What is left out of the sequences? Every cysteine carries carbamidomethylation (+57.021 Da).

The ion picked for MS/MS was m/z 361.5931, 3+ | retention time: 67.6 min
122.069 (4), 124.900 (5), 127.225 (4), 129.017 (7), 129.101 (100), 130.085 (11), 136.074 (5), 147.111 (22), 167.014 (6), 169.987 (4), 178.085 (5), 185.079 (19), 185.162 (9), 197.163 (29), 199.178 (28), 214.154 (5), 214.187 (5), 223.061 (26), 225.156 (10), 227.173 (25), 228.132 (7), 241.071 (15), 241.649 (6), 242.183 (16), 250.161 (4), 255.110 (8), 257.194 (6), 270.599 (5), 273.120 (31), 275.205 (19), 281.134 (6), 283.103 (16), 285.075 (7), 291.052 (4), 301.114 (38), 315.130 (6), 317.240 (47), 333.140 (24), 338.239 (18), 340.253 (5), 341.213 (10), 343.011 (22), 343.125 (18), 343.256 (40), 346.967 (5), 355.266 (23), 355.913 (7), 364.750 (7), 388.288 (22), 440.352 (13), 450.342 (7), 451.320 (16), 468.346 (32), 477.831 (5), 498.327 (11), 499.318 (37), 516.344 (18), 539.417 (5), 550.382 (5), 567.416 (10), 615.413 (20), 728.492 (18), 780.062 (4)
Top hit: KLLLVQLKK, 99%
PTMs: none | Chemical formula: C52H99N13O11 | Calculated mass: 1081.7587 Da | Matched intensity: 48% | Bond coverage: 8 of 8 | Observed mass: 1081.757 Da | Order not fixed by the main ion series: none
Marked peaks:
122.069 4 unassigned
124.900 5 unassigned
127.225 4 unassigned
129.017 7 unassigned
129.101 100 y1-H2O
130.085 11 y1-NH3
136.074 5 unassigned
147.111 22 y1
167.014 6 unassigned
169.987 4 unassigned
178.085 5 unassigned
185.079 19 unassigned
185.162 9 unassigned
197.163 29 unassigned
199.178 28 unassigned
214.154 5 unassigned
214.187 5 a2
223.061 26 unassigned
225.156 10 b2-NH3
227.173 25 unassigned
228.132 7 unassigned
241.071 15 unassigned
241.649 6 unassigned
242.183 16 b2
250.161 4 y4-NH3²⁺
255.110 8 unassigned
257.194 6 y2-H2O
270.599 5 unassigned
273.120 31 unassigned
275.205 19 y2
281.134 6 unassigned
283.103 16 unassigned
285.075 7 unassigned
291.052 4 unassigned
301.114 38 unassigned
315.130 6 unassigned
317.240 47 unassigned
333.140 24 unassigned
338.239 18 b3-NH3
340.253 5 internal LLL
341.213 10 internal LVQ
343.011 22 unassigned
343.125 18 unassigned
343.256 40 unassigned
346.967 5 unassigned
355.266 23 b3
355.913 7 parent-NH3³⁺
364.750 7 y6²⁺
388.288 22 y3
440.352 13 a4
450.342 7 b4-H2O
451.320 16 b4-NH3
468.346 32 b4
477.831 5 y8²⁺
498.327 11 unassigned
499.318 37 y4-NH3
516.344 18 y4
539.417 5 a5
550.382 5 unassigned
567.416 10 b5
615.413 20 y5
728.492 18 y6
780.062 4 unassigned

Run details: Sample details: organism: Nicotiana benthamiana. Peptides were generated by digestion with trypsin. Fragmentation was carried out by HCD, with Orbitrap Exploris 480 as the instrument.